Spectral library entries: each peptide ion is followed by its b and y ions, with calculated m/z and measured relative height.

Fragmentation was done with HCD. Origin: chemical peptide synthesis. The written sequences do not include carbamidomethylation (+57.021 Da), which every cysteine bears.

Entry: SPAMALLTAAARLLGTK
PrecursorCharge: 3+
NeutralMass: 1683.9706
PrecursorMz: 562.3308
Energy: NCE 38
mz: [1001.610, 256.129, 900.562, 185.092, 147.113, 1114.694, 829.525, 715.432, 557.851, 614.393, 758.488, 649.911, 501.309, 248.160, 418.266, 305.182, 687.451, 750.950, 531.350]
intensity: [100, 51, 50, 47, 45, 43, 33, 25, 24, 23, 16, 15, 14, 13, 13, 12, 12, 12, 9]
label: ["y10", "b3", "y9", "b2", "y1", "y11", "y8", "y14 2+", "y11 2+", "y12 2+", "y7", "y13 2+", "y10 2+", "y2", "y4", "y3", "y6", "y15 2+", "y5"]

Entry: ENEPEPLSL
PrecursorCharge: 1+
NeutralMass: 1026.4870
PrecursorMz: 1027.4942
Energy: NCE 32
mz: [429.271, 655.366, 373.135, 219.134, 244.093, 599.231, 809.368, 332.218, 470.188, 896.400, 558.313, 696.284, 784.409]
intensity: [100, 32, 16, 10, 10, 7, 6, 5, 4, 3, 2, 2, 1]
label: ["y4", "y6", "b3", "y2", "b2", "b5", "b7", "y3", "b4", "b8", "y5", "b6", "y7"]

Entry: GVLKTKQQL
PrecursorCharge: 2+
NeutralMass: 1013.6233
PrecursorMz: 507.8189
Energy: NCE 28
mz: [429.774, 745.457, 617.362, 858.541, 157.097, 755.477, 442.272, 373.232, 270.181, 260.160, 516.314, 627.419, 388.219, 398.276, 378.242, 479.308, 132.102, 883.536]
intensity: [100, 94, 85, 58, 46, 34, 32, 29, 23, 17, 16, 15, 10, 9, 5, 5, 4, 3]
label: ["y7 2+", "y6", "y5", "y7", "b2", "b7", "b8 2+", "y6 2+", "b3", "y2", "y4", "b6", "y3", "b4", "b7 2+", "y8 2+", "y1", "b8"]